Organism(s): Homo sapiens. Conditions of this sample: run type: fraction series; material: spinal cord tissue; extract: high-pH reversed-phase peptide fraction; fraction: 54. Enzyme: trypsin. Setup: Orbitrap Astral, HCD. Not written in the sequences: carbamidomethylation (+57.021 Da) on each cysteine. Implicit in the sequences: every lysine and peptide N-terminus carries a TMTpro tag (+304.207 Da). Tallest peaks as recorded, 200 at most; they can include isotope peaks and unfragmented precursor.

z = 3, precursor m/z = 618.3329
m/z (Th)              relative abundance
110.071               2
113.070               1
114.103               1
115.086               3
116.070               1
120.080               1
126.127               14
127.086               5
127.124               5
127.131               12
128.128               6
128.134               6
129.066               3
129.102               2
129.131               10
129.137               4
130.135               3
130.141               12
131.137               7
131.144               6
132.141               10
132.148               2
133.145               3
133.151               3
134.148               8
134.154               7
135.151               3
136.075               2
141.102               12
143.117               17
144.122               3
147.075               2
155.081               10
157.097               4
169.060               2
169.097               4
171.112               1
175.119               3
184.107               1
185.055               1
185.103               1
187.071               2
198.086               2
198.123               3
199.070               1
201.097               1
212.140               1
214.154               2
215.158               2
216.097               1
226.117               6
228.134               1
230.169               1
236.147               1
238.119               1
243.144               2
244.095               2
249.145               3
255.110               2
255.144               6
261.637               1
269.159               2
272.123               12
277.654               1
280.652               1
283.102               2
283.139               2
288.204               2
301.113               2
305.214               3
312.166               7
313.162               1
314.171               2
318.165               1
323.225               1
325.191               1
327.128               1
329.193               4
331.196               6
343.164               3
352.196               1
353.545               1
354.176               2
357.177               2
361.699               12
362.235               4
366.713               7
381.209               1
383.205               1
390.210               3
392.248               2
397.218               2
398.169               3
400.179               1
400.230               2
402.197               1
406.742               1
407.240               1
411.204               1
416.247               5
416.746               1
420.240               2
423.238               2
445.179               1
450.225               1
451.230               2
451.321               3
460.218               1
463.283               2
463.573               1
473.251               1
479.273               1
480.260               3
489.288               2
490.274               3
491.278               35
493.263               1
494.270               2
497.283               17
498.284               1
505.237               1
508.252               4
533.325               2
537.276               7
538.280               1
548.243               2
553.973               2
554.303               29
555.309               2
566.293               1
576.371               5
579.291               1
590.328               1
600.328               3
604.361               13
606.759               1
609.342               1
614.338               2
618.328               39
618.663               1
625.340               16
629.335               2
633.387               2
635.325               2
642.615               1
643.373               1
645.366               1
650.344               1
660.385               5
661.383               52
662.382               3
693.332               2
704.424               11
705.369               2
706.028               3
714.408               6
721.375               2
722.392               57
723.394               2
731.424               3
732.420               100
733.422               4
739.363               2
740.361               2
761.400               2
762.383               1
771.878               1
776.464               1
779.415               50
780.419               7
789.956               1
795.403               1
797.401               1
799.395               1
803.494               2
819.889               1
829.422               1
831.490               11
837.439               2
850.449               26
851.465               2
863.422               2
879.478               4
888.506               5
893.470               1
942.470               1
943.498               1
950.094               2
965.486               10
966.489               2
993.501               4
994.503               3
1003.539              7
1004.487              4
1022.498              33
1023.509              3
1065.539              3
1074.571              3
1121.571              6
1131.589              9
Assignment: GEIGAVGN(deam)AGPAGPAGPR (prob. 99%)
Formula: C73[13C]7H130N22[15N]2O26
Monoisotopic mass: 1851.9764 Da
Error: +0.3 ppm
Explained intensity: 80%
Bond coverage: 16 of 17
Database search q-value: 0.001
Organism: Homo sapiens
Order not fixed by the main ion series: G16-P17
Assigned peaks:
| m/z | ion |
|---|---|
| 126.127 | reporter |
| 127.086 | int(GP-28) |
| 127.124 | reporter |
| 127.131 | reporter |
| 128.128 | reporter |
| 128.134 | reporter |
| 129.066 | int(GA) |
| 129.102 | int(VG-28) |
| 129.131 | reporter |
| 129.137 | reporter |
| 130.135 | reporter |
| 130.141 | reporter |
| 131.137 | reporter |
| 131.144 | reporter |
| 132.141 | reporter |
| 132.148 | reporter |
| 133.145 | reporter |
| 133.151 | reporter |
| 134.148 | reporter |
| 134.154 | reporter |
| 135.151 | reporter |
| 141.102 | int(PA-28) |
| 143.117 | int(IG-28) |
| 144.122 | int(IG-28) M+1 |
| 155.081 | int(GP) |
| 157.097 | int(VG) |
| 169.097 | int(PA) |
| 171.112 | int(IG) |
| 175.119 | y1 |
| 187.071 | int(N(deam)A) |
| 226.117 | int(AGP) |
| 228.134 | int(GAV) |
| 249.145 | y5^2 |
| 255.144 | y2-17 |
| 272.123 | int(VGN(deam)) |
| 277.654 | y6^2 |
| 283.139 | int(GPAG) |
| 301.113 | int(GN(deam)AG) |
| 305.214 | intact tag |
| 312.166 | y3-17 |
| 329.193 | y3 |
| 361.699 | y8^2 |
| 362.235 | b1 |
| 383.205 | y4-17 |
| 390.210 | y9^2 |
| 400.230 | y4 |
| 451.230 | int(PAGPAG) |
| 463.283 | a2 |
| 480.260 | y5-17 |
| 491.278 | b2 |
| 497.283 | y5 |
| 498.284 | y5 M+1 |
| 537.276 | y6-17 |
| 538.280 | y6-17 M+1 |
| 554.303 | y6 |
| 555.309 | y6 M+1 |
| 576.371 | a3 |
| 604.361 | b3 |
| 618.328 | prec^3 |
| 618.663 | prec^3 M+1 |
| 625.340 | y7 |
| 633.387 | a4 |
| 643.373 | b4-18 |
| 661.383 | b4 |
| 662.382 | b4 M+1 |
| 704.424 | a5 |
| 705.369 | y8-17 |
| 714.408 | b5-18 |
| 722.392 | y8 |
| 723.394 | y8 M+1 |
| 732.420 | b5 |
| 733.422 | b5 M+1 |
| 762.383 | y9-17 |
| 779.415 | y9 |
| 780.419 | y9 M+1 |
| 803.494 | a6 |
| 831.490 | b6 |
| 850.449 | y10 |
| 888.506 | b7 |
| 965.486 | y11 |
| 966.489 | y11 M+1 |
| 1003.539 | b8 |
| 1022.498 | y12 |
| 1023.509 | y12 M+1 |
| 1074.571 | b9 |
| 1121.571 | y13 |
| 1131.589 | b10 |